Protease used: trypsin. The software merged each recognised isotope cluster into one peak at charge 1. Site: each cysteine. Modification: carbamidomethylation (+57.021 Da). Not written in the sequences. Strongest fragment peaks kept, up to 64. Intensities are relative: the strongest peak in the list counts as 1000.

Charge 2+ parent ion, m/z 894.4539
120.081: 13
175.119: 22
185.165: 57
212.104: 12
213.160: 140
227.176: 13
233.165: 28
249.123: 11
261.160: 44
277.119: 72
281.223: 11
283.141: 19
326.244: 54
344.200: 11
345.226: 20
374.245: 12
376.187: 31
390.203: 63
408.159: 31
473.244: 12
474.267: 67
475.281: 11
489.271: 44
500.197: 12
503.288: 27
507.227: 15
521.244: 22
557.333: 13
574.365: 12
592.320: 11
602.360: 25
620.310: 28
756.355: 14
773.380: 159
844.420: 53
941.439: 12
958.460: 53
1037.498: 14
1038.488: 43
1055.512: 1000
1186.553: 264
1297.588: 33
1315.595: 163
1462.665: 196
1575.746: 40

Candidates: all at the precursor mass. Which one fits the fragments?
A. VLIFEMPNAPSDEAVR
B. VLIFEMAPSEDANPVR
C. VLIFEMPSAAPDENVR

Answer: A
b and y ions that find a matching peak: 14 for A, 9 for B and 10 for C.

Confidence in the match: 0.99
Fragment assignments:
- 120.081: imm. F
- 175.119: y1
- 185.165: a2
- 212.104: PN internal
- 213.160: b2
- 227.176: LI internal
- 233.165: IF-CO internal
- 249.123: FE-CO internal
- 261.160: IF internal
- 277.119: FE internal
- 283.141: PNA internal
- 326.244: b3
- 345.226: y3
- 374.245: LIF internal
- 390.203: IFE internal
- 408.159: FEM internal
- 474.267: y4
- 500.197: PSDEA internal
- 503.288: LIFE internal
- 521.244: IFEM internal
- 602.360: b5
- 756.355: y7-NH3
- 773.380: y7
- 844.420: y8
- 941.439: y9-NH3
- 958.460: y9
- 1037.498: y10-H2O
- 1038.488: y10-NH3
- 1055.512: y10
- 1186.553: y11
- 1315.595: y12
- 1462.665: y13
- 1575.746: y14